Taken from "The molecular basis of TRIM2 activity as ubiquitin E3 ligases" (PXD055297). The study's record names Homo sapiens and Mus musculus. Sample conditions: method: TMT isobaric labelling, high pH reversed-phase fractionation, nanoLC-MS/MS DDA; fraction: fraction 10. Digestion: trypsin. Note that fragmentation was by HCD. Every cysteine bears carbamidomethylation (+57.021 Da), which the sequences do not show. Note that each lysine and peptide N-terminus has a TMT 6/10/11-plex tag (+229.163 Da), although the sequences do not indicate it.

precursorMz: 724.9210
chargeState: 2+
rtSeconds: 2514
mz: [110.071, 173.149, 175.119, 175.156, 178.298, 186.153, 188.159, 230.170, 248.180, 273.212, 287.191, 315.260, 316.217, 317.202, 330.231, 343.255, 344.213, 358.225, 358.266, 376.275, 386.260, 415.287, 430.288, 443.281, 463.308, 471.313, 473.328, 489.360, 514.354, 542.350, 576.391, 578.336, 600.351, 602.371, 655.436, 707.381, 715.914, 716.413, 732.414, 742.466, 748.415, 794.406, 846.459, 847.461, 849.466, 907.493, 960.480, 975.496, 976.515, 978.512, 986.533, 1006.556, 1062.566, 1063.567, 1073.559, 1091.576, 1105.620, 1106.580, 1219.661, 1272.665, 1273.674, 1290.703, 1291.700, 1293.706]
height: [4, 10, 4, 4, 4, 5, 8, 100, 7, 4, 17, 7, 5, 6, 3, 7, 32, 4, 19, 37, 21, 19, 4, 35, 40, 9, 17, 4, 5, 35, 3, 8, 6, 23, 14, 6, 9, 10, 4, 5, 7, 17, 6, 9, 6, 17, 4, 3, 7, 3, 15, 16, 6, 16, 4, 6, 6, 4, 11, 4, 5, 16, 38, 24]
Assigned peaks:
cleaved tag 230.170
a1 316.217
b1 344.213
y1-18 358.266
y1 376.275
a2 415.287
b2 443.281
y2 463.308
a3 514.354
b3 542.350
y3 578.336
b4 655.436
y4 707.381
p-18^2+ 715.914
p-17^2+ 716.413
b5 742.466
y5 794.406
y6 907.493
b7 986.533
y7 1006.556
b8 1073.559
y8 1105.620
Sequence: NVVLSEDSK
Probability correct: 0.99
Elemental formula: C57[13C]8H111N13[15N]2O21 | Monoisotopic mass: 1447.8288 Da | Bond coverage: 8 of 8 | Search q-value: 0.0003 | Protein match: DNA mismatch repair protein (Msh3, B2RWY6) | Organism: Mus musculus | Observed mass: 1447.827 Da | Residues the ladder does not order: none